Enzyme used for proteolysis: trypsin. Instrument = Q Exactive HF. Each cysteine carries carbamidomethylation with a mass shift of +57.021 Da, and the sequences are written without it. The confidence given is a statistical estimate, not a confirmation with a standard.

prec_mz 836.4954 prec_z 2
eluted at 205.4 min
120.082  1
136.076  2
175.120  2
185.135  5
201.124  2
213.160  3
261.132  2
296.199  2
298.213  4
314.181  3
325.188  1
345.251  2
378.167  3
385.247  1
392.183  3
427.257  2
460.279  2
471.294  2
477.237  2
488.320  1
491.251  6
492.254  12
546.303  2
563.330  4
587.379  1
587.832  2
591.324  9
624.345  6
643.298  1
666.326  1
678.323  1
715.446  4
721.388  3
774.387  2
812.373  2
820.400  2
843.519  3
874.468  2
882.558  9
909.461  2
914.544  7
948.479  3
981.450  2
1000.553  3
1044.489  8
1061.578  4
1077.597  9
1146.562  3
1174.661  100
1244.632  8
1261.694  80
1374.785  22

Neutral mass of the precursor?
With 1.00728 as the proton mass, (m/z − 1.00728) × 2 = 1670.976 Da.

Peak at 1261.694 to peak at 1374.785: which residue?
The distance between the peaks is 113.091, which fits the residue mass of leucine or isoleucine (L/I), 113.084.

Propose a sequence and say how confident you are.
LAIISPYAQQVSLLR, probability 0.99

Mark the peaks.
136.076 = imm(Y) | 175.120 = y1 | 201.124 = int. IS | 298.213 = b3 | 385.247 = int. AIIS | 471.294 = y4-NH3 | 488.320 = y4 | 587.832 = y10++ | 715.446 = y6 | 914.544 = y8 | 1077.597 = y9 | 1174.661 = y10 | 1261.694 = y11 | 1374.785 = y12

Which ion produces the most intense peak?
The peak at m/z 1174.661 is y10: the last 10 residues (PYAQQVSLLR), charge 1+.